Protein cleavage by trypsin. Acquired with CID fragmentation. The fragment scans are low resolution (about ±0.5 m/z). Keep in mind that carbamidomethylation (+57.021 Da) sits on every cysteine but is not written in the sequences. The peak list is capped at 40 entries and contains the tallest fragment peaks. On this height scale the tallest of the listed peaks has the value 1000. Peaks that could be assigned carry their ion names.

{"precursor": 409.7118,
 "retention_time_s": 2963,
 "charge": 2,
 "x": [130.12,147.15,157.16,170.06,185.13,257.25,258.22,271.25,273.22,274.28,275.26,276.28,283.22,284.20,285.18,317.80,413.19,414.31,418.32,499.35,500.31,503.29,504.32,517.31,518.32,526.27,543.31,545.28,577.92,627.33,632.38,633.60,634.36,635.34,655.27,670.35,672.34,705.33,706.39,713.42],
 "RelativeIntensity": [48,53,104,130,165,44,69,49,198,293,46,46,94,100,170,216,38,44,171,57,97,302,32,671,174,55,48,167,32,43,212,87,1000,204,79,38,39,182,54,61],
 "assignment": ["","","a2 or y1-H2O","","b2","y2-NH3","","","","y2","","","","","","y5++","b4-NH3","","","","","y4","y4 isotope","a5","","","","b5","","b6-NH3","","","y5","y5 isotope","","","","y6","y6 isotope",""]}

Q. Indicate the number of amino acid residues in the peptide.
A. Length: 7 residues.

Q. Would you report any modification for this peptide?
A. None.

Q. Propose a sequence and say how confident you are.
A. LAMNDVR, probable, 95%

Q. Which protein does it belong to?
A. Cyclic nucleotide-binding domain-containing protein (B9G79_04845, A0A1Z3N652, Bdellovibrio bacteriovorus), residues 107 to 113.

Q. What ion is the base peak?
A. Assignment for m/z 634.36: y5, i.e. the last 5 residues (MNDVR), charge 1+.